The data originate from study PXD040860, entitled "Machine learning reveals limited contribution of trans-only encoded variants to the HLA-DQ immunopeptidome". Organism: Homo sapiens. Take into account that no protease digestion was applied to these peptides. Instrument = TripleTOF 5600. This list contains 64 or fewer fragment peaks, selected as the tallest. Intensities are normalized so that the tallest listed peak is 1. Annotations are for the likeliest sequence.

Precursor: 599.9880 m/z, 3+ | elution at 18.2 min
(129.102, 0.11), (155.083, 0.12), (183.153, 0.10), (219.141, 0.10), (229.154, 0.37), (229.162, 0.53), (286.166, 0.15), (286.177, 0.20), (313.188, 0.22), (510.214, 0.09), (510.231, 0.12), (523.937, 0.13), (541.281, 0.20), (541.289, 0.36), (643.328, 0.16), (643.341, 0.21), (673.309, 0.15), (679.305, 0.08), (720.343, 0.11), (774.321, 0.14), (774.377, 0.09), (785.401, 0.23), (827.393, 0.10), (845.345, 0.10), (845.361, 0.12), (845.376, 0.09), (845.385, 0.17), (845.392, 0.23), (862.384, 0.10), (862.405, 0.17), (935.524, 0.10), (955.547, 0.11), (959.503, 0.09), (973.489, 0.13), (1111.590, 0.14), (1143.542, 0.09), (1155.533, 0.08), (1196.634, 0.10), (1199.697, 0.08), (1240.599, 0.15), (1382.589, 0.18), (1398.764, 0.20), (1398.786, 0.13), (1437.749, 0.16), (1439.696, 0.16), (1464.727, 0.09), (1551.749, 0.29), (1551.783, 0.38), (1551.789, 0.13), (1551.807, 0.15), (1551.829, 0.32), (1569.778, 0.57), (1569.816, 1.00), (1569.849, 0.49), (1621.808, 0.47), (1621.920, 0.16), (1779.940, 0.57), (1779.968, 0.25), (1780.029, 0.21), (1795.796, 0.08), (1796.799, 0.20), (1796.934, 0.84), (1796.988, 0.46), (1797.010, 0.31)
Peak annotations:
  229.154 y2+ +PL
  286.177 y3+ +G
  510.231 b5+
  845.376 b8+ +YTA
  973.489 b9+ +K
  643.328 b12++ +IQA
  1398.764 b13+ +L
  1569.816 b15+ +NG
  785.401 b15++
  1551.789 b15-H2O+
Possible identities:
1) SPSTHYTAKIQALNGPL - 0.90
Monoisotopic mass: 1796.9421 Da
Mass error: +0.0 ppm
Matched intensity: 19%
Bond coverage: 7 of 16
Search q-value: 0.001
From protein: Tenascin (TNC, P24821)
Species: Homo sapiens
Neutral mass: 1796.942 Da
Order not fixed by the main ion series: S1-H5, Y6-A8, I10-A12, P16-L17